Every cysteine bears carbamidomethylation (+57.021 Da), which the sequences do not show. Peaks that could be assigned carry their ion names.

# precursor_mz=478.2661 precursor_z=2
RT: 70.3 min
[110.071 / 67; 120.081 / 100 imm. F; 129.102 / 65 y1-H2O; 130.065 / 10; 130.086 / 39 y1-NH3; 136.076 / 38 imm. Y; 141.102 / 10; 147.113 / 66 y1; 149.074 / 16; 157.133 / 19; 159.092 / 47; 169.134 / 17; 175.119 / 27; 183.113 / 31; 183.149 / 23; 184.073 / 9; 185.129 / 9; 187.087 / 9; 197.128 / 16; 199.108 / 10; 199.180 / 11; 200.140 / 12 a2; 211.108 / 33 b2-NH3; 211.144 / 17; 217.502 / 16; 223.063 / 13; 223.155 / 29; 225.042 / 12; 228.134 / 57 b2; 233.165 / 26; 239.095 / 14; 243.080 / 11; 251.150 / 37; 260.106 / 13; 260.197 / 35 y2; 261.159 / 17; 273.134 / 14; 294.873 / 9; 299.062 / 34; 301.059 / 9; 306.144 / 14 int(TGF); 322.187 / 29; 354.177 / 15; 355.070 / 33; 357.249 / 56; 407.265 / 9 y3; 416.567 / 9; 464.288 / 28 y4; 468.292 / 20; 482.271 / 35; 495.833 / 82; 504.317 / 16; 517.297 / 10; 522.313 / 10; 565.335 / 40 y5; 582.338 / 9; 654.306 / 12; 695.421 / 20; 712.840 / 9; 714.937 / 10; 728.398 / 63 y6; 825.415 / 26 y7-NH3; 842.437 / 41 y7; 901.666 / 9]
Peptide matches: {"LNYTGFIK": 0.99}
Bond coverage: 7 of 7; Source protein: Vacuolar transporter chaperone complex subunit 4 (A0A0F7SEC0); Measured neutral mass: 954.518 Da; Residues whose order the peaks leave open: none

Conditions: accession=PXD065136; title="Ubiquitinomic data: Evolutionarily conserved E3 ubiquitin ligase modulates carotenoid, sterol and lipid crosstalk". The sample under study is from Phaffia rhodozyma. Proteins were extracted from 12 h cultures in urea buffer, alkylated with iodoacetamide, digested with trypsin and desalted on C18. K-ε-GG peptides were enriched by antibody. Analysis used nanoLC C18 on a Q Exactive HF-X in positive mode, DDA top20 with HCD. Sample details: strain: CBS 6938; genotype: wild type; material: cells; time: 12 h culture; extract: K-ε-GG ubiquitin remnant peptide enrichment. Enzyme used for proteolysis: trypsin. Note that the data were acquired on Q Exactive HF-X with HCD fragmentation.